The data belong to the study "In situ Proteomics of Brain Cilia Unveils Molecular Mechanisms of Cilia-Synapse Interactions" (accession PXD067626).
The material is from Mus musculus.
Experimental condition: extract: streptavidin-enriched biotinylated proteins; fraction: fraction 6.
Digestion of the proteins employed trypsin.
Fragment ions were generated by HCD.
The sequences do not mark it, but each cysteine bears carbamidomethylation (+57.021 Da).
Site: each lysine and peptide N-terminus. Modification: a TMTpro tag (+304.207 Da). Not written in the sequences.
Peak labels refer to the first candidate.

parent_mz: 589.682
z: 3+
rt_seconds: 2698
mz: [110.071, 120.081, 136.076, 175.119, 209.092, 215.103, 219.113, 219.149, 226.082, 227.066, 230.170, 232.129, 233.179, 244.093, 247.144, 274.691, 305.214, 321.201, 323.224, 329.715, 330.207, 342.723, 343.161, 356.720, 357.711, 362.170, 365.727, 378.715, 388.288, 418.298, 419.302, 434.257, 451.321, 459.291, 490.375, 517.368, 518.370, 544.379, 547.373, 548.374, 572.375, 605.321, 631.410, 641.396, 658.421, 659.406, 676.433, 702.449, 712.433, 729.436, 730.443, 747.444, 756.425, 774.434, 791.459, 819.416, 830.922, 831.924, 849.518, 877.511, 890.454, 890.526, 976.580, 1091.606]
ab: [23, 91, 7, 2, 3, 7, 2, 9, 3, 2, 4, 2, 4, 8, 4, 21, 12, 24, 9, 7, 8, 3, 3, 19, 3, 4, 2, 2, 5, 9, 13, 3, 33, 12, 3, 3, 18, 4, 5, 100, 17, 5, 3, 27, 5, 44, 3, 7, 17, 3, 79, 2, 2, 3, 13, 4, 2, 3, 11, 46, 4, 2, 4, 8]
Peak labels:
- 120.081: immonium F
- 215.103: int VD
- 219.113: int AF
- 219.149: int FV-CO
- 244.093: int DQ
- 247.144: int FV
- 274.691: y2^2
- 305.214: cleaved tag
- 330.207: y3-NH3^2
- 343.161: int VDQ
- 362.170: int FVD
- 451.321: y1
- 459.291: b2
- 544.379: a3
- 548.374: y2
- 572.375: b3
- 631.410: a4
- 641.396: b4-H2O
- 658.421: y3-H2O
- 659.406: b4
- 676.433: y3
- 702.449: a5
- 712.433: b5-H2O
- 730.443: b5
- 774.434: y4-NH3
- 791.459: y4
- 849.518: a6
- 877.511: b6
- 890.526: y5
- 976.580: b7
- 1091.606: b8
Sequences that fit: {"PGLSAFVDQPK": "high"}
Modified residues: only the fixed ones
Formula: C69[13C]14H133N15[15N]4O22
Monoisotopic mass: 1766.0224 Da
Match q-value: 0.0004